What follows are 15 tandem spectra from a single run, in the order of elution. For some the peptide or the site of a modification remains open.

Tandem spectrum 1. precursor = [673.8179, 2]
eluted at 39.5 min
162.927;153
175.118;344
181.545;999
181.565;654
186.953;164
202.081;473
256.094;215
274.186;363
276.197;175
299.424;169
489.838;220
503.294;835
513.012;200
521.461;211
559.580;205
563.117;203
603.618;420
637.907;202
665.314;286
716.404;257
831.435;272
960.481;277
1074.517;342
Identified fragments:
| m/z | ion |
|---|---|
| 175.118 | y1+ +R |
| 274.186 | y2+ +V |
| 503.294 | y4+ +TQ |
| 716.404 | y6+ +NV |
| 831.435 | y7+ +D |
| 960.481 | y8+ +E |
| 1074.517 | y9+ +N |
| 202.081 | b2+ +NS |
| 256.094 | b3-NH3+ |
| 665.314 | parent-NH3++ |
Proposed peptides:
1. NSANEDNVTQVR - 0.99

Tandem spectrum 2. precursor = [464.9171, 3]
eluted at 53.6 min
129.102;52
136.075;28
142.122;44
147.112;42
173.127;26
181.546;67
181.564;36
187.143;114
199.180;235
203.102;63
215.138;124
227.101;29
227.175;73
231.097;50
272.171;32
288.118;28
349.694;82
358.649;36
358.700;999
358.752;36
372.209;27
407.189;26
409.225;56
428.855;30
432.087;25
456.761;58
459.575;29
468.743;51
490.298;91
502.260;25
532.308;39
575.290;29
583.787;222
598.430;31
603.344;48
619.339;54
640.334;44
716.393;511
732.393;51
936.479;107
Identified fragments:
| m/z | ion |
|---|---|
| 147.112 | y1+ +K |
| 532.308 | y4+ +AK(+57.02)E |
| 603.344 | y5+ +A |
| 732.393 | y6+ +E |
| 936.479 | y8+ +GF |
| 468.743 | y8++ |
| 583.787 | y10++ +TE |
| 640.334 | y11++ +I |
| 227.175 | b2+ +II |
| 129.102 | y1-H2O+ |
| 199.180 | a2+ |
| 288.118 | int(TEG) |
Proposed peptides:
1. IITEGFEAAK(+57.02)EK - 0.50
2. IITEGFEAAKE(+57.02)K - 0.20
3. something unlisted - 0.30

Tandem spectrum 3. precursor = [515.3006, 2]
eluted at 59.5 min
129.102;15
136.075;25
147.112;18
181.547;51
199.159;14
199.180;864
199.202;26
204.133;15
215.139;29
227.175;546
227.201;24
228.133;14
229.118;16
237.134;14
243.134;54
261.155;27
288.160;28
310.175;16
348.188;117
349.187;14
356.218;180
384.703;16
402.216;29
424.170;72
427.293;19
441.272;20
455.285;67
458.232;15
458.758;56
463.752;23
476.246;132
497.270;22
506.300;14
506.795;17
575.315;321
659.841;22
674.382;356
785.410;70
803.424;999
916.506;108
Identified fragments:
| m/z | ion |
|---|---|
| 147.112 | y1+ +K |
| 204.133 | y2+ +G |
| 261.155 | y3+ +G |
| 348.188 | y4+ +S |
| 476.246 | y5+ +Q |
| 575.315 | y6+ +V |
| 288.160 | y6++ |
| 674.382 | y7+ +V |
| 803.424 | y8+ +E |
| 402.216 | y8++ |
| 916.506 | y9+ +L |
| 458.758 | y9++ |
| 227.175 | b2+ +LL |
| 356.218 | b3+ +E |
| 455.285 | b4+ +V |
| 129.102 | y1-H2O+ |
| 458.232 | y5-H2O+ |
| 785.410 | y8-H2O+ |
| 199.180 | a2+ |
| 427.293 | a4+ |
| 215.139 | int(LE-CO) |
| 228.133 | int(VQ) |
| 229.118 | int(EV) |
| 243.134 | int(LE) |
| 441.272 | int(LEVV) |
Proposed peptides:
1. LLEVVQSGGK - 0.99

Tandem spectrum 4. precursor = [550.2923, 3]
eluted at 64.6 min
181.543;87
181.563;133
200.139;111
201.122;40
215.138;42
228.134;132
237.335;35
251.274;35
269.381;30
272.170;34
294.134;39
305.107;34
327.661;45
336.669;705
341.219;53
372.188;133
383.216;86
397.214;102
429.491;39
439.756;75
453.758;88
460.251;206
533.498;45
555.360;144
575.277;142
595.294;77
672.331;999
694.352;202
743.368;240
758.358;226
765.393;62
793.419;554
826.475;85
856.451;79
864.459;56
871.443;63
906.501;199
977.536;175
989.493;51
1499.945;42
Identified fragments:
| m/z | ion |
|---|---|
| 272.170 | y2+ +PR |
| 460.251 | y4+ +TS |
| 575.277 | y5+ +D |
| 672.331 | y6+ +P |
| 336.669 | y6++ |
| 743.368 | y7+ +A |
| 372.188 | y7++ |
| 856.451 | y8+ +I |
| 694.352 | b7+ |
| 793.419 | b8+ +V |
| 397.214 | b8++ |
| 906.501 | b9+ +I |
| 453.758 | b9++ |
| 977.536 | b10+ +A |
| 327.661 | y6-H2O++ |
Proposed peptides:
1. ASEHGLVVIAPDTSPR - 0.99

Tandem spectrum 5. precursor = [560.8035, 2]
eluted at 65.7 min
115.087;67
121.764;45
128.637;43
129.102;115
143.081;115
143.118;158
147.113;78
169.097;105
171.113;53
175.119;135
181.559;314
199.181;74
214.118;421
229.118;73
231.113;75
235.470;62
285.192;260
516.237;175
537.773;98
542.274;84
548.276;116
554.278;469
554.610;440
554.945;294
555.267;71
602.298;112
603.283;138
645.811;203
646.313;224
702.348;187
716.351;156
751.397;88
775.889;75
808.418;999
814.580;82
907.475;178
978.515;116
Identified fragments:
| m/z | ion |
|---|---|
| 147.113 | y1+ +K |
| 751.397 | y7+ |
| 808.418 | y8+ +G |
| 978.515 | y10+ +AV |
| 143.081 | b2+ +AA |
| 214.118 | b3+ +A |
| 129.102 | y1-H2O+ |
| 115.087 | a2+ |
Proposed peptides:
1. AAAVGAVEASFK - 0.90

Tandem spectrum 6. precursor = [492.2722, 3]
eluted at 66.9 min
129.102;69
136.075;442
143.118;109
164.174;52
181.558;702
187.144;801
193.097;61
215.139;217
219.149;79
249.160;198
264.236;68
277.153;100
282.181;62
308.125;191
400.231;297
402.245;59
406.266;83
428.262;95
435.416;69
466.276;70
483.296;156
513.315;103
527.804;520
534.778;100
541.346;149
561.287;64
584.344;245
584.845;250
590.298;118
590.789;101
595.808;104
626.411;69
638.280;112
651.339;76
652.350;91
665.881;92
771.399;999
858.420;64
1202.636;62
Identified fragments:
| m/z | ion |
|---|---|
| 400.231 | y3+ +PQR |
| 513.315 | y4+ +L |
| 406.266 | y6++ +K(+57.02)L |
| 527.804 | y9++ +AGD |
| 584.344 | y10++ +L |
| 665.881 | y11++ +Y |
| 308.125 | b3+ +SGY |
| 136.075 | Imm-Y |
| 584.845 | y10++ iso1 |
Proposed peptides:
1. SGYLAGDK(+57.02)LLPQR - 0.65
2. SGYLAGD(+57.02)KLLPQR - 0.10
3. something unlisted - 0.25

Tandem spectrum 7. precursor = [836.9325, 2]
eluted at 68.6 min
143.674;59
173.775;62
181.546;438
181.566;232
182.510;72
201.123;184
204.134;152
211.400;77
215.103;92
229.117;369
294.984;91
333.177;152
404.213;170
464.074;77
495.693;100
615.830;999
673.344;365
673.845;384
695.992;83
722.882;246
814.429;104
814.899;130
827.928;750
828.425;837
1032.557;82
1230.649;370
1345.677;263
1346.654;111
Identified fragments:
| m/z | ion |
|---|---|
| 204.134 | y1+ +K(+57.02) |
| 333.177 | y2+ +E |
| 404.213 | y3+ +A |
| 1032.557 | y8+ |
| 1230.649 | y10+ +PT |
| 615.830 | y10++ |
| 1345.677 | y11+ +D |
| 673.344 | y11++ |
| 722.882 | y12++ +V |
| 229.117 | b2+ +EV |
| 201.123 | a2+ |
| 827.928 | parent-H2O++ |
| 828.425 | parent-NH3++ |
| 215.103 | int(VD) |
| 673.845 | y11++ iso1 |
Proposed peptides:
1. EVVDPTKC(+57.02)NLLAEK(+57.02) - 0.35
2. EVVDPTKC(+57.02)NLLAE(+57.02)K - 0.05
3. something unlisted - 0.60

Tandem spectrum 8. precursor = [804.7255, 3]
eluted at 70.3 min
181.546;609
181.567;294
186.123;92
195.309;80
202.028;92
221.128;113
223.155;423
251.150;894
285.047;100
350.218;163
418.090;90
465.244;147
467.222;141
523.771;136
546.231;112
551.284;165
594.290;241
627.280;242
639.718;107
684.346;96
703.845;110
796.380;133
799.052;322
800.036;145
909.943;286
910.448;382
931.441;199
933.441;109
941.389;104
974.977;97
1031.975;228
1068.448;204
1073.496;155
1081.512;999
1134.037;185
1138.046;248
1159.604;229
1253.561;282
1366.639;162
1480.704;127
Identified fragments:
| m/z | ion |
|---|---|
| 551.284 | y4+ |
| 1068.448 | y8+ |
| 1253.561 | y9+ +K(+57.02) |
| 627.280 | y9++ |
| 1366.639 | y10+ +I |
| 909.943 | y14++ |
| 1031.975 | y16++ +DE |
| 1081.512 | y17++ +V |
| 1138.046 | y18++ +L |
| 251.150 | b2+ +HL |
| 350.218 | b3+ +V |
| 465.244 | b4+ +D |
| 594.290 | b5+ +E |
| 933.441 | b8+ +PQN |
| 467.222 | b8++ |
| 523.771 | b9++ +L |
| 1159.604 | b10+ +I |
| 931.441 | b15++ |
| 223.155 | a2+ |
| 799.052 | parent-NH3+++ |
| 910.448 | y14++ iso1 |
Proposed peptides:
1. HLVDEPQNLIK(+57.02)QNC(+57.02)DQFEK - 0.70
2. something unlisted - 0.30

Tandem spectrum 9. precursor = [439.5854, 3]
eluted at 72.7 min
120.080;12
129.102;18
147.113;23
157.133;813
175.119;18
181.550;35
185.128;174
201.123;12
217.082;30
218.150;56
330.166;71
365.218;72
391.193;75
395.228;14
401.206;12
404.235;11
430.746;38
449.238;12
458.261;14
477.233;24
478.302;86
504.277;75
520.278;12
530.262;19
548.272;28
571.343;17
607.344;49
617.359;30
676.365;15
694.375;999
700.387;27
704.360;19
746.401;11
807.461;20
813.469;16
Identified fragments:
| m/z | ion |
|---|---|
| 175.119 | y1+ +R |
| 391.193 | y3+ +TD |
| 504.277 | y4+ +I |
| 617.359 | y5+ +I |
| 746.401 | y6+ +E |
| 458.261 | b4+ |
| 571.343 | b5+ +I |
| 700.387 | b6+ +E |
| 813.469 | b7+ +I |
Proposed peptides:
1. KIDTIEIITDR - 0.90

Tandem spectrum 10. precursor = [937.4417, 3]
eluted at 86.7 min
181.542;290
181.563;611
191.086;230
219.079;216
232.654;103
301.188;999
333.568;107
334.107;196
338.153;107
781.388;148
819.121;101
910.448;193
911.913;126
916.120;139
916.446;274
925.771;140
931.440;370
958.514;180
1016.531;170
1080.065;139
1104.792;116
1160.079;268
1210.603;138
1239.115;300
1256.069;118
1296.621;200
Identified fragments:
| m/z | ion |
|---|---|
| 301.188 | y3+ +PGK |
| 958.514 | y19++ |
| 1080.065 | y21++ +QD |
| 1160.079 | y22++ +C(+57.02) |
| 1210.603 | y23++ +T |
| 1239.115 | y24++ +G |
| 1296.621 | y25++ +D |
| 219.079 | b2+ +M(+15.99)A |
| 334.107 | b3+ +D |
| 191.086 | a2+ |
| 931.440 | parent-H2O+++ |
Proposed peptides:
1. M(+15.99)ADGTC(+57.02)QDAAIVGYKDSPSVWAAVPGK - 0.90

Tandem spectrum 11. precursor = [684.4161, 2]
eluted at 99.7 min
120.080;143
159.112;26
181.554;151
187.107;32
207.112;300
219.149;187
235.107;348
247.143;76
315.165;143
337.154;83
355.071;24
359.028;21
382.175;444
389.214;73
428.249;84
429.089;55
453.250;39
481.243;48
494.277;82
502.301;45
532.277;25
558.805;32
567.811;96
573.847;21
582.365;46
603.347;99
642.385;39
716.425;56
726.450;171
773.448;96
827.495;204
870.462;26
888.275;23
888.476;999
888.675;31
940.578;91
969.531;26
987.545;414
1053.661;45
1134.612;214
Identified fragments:
| m/z | ion |
|---|---|
| 726.450 | y7+ |
| 827.495 | y8+ +T |
| 940.578 | y9+ +L |
| 1053.661 | y10+ +L |
| 187.107 | b2+ +SV |
| 315.165 | b3+ +Q |
| 428.249 | b4+ +L |
| 642.385 | b6+ +LT |
| 582.365 | y11-H2O++ |
| 159.112 | a2+ |
Proposed peptides:
1. SVQLLTPANLLAK - 0.85
2. something unlisted - 0.15

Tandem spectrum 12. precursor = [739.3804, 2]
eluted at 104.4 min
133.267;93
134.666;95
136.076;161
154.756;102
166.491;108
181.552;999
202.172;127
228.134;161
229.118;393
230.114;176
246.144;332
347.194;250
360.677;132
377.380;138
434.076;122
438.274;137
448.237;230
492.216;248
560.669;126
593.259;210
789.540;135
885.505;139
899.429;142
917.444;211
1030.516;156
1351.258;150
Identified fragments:
| m/z | ion |
|---|---|
| 246.144 | y2+ +QV |
| 347.194 | y3+ +T |
| 448.237 | y4+ +T |
| 885.505 | y9+ |
| 593.259 | b6+ |
| 917.444 | b10+ |
| 1030.516 | b11+ +I |
| 228.134 | y2-H2O+ |
| 229.118 | y2-NH3+ |
| 899.429 | b10-H2O+ |
| 230.114 | int(TQ) |
| 136.076 | Imm-Y |
Proposed peptides:
1. GSYGDLGGPIITTQV - 0.90

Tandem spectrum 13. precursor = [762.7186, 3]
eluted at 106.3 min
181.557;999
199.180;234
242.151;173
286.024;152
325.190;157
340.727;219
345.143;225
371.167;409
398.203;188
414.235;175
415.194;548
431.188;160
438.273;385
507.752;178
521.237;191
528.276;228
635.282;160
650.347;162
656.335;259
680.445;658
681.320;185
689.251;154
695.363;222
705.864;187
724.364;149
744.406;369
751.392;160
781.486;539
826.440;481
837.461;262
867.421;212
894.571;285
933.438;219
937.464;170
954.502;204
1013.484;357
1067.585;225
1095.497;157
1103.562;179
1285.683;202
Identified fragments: -
Proposed peptides: no peptide assigned

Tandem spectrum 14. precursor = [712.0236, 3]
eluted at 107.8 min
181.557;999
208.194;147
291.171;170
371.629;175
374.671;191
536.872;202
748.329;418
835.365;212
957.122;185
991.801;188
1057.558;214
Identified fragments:
| m/z | ion |
|---|---|
| 748.329 | y6+ |
| 374.671 | y6++ |
| 835.365 | y7+ +S |
| 1057.558 | b9+ |
Proposed peptides:
1. ELIPQYLAELQSPEEM(+15.99)AR as its M+1 isotope - 0.55
2. ELIPQYLAELQSP(+15.99)EEMAR as its M+1 isotope - 0.05
3. something unlisted - 0.40

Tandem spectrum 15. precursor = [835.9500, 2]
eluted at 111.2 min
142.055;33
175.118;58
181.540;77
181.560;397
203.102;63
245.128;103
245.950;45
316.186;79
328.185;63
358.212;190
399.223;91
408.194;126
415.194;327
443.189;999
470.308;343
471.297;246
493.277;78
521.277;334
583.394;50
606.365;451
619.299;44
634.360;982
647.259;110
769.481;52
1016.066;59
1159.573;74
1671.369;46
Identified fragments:
| m/z | ion |
|---|---|
| 175.118 | y1+ +R |
| 470.308 | y4+ +PVV |
| 583.394 | y5+ +L |
| 769.481 | y6+ +W |
| 1159.573 | y9+ +DQM(+15.99) |
| 328.185 | b3+ +VLD |
| 399.223 | b4+ +A |
Proposed peptides:
1. VLDAIDQM(+15.99)WLPVVR - 0.90

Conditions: Taxon: Mus musculus. Urea lysis, TCEP reduction, iodoacetamide alkylation, overnight trypsin digestion, C18 ZipTip desalting; nano-LC C18 50 cm column, 190 min gradient, Orbitrap Fusion Eclipse, positive mode, data-dependent HCD, label-free. Recorded for this sample: strain: immortalized bone-marrow-derived macrophages (iBMDM); material: cells; genotype: AOAH knockout; treatment: Pam3CSK4 priming then transfected Kdo2-lipid A (double stimulation); time: 6 h priming then 24 h transfection. Digestion of the proteins employed trypsin. Precursor fragmentation: HCD.